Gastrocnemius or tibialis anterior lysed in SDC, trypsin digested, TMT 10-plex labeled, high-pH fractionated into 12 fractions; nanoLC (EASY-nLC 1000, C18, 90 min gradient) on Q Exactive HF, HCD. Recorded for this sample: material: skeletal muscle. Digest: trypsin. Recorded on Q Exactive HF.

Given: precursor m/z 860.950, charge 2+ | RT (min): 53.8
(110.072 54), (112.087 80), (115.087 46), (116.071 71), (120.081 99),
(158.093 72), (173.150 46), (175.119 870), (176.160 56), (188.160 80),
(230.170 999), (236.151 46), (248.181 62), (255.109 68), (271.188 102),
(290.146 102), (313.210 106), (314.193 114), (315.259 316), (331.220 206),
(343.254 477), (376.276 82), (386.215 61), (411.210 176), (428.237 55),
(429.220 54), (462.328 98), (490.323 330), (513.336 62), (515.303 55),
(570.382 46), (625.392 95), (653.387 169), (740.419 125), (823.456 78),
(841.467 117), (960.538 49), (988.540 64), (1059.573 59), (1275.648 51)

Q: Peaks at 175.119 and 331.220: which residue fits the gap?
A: For a gap of 156.101, the match is arginine (R), with residue mass 156.101.

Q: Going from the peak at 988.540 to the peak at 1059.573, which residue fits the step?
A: The spacing of 71.033 matches alanine (A), whose residue mass is 71.037.

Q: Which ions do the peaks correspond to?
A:
ion	m/z
imm(R-NH3)	112.087
imm(F)	120.081
y1-NH3+	158.093
y1+	175.119
cleaved tag	230.170
y2-H2O+	313.210
y2-NH3+	314.193
a1+	315.259
y2+	331.220
b1+	343.254
y3-H2O+	428.237
y3-NH3+	429.220
a2+	462.328
b2+	490.323
a3+	625.392
b3+	653.387
b4+	740.419
b5-H2O+	823.456
b5+	841.467
a6+	960.538
b6+	988.540
b7+	1059.573
b9+	1275.648

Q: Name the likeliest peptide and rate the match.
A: {"(+229.16)-LFYSTFATDDRR": 0.99}

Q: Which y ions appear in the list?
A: y1 and y2.

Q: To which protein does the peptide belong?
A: Enoyl-CoA hydratase, mitochondrial (Echs1, Q8BH95), residues 262 to 273.

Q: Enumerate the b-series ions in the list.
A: b1, b2, b3, b4, b5, b6, b7 and b9.